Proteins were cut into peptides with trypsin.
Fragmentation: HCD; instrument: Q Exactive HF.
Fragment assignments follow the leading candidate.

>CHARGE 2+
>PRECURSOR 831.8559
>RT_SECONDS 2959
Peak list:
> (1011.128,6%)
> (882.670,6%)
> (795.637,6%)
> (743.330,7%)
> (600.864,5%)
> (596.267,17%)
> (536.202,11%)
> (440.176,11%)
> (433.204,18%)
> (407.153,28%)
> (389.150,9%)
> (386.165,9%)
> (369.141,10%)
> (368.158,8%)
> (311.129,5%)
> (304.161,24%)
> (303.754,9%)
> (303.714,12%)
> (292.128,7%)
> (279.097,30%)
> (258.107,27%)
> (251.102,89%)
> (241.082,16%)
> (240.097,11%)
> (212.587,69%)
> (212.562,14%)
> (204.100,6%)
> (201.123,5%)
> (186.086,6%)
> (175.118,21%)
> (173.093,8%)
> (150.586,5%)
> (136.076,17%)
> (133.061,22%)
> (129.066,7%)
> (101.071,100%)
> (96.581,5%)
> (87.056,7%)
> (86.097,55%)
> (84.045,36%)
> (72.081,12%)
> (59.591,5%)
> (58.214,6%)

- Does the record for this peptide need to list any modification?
  None.

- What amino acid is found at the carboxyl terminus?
  It is arginine (R).

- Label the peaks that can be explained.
  175.12 (y1 +R); 304.16 (y2 +E); 433.20 (y3 +E); 596.27 (y4 +Y); 743.33 (y5 +F); 279.10 (b2 +DY); 407.15 (b3 +Q); 536.20 (b4 +E); 251.10 (a2); 368.16 (internal QEQ-H2O); 386.17 (internal QEQ); 84.05 (immonium E-H2O); 87.06 (immonium N); 101.07 (immonium Q); 136.08 (immonium Y)

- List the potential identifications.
  DYQEQAANFYEER, high, 99%